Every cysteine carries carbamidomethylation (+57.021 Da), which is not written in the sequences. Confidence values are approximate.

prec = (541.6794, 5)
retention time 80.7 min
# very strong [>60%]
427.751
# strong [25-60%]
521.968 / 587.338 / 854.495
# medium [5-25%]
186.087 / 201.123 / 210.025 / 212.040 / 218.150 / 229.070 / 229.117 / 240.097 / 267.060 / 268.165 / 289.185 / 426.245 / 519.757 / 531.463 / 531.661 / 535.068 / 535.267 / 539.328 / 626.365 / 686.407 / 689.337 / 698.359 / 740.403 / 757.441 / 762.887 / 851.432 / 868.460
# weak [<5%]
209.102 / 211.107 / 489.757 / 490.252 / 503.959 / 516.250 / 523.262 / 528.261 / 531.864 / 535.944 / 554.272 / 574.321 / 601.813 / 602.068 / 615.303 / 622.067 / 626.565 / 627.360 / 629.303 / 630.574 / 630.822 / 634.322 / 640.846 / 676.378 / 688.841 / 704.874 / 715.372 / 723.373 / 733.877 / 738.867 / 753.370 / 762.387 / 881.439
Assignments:
* 186.09 = b2
* 201.12 = y2-NH3
* 218.15 = y2
* 289.19 = y3
* 426.25 = y4
* 489.76 = y9-H2O++
* 490.25 = y9-NH3++
* 539.33 = y5
* 626.37 = y6
* 723.37 = y7-NH3
* 740.40 = y7
* 851.43 = y8-NH3
* 868.46 = y8
Top candidate: NADSGVHLNRLQFQQQQNSIHAAK (probable)
Monoisotopic mass: 2703.3590 Da
Mass error: +0.6 ppm
Intensity explained: 20%
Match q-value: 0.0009
Source protein: Zinc finger CCCH domain-containing protein 14 (ZC3H14, Q6PJT7)
Location: 222-245
Organism: Homo sapiens
Observed mass: 2703.361 Da

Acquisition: Organisms in this study: Homo sapiens and Mus musculus. Proteolysis was carried out with trypsin. Note that the instrument was Q Exactive.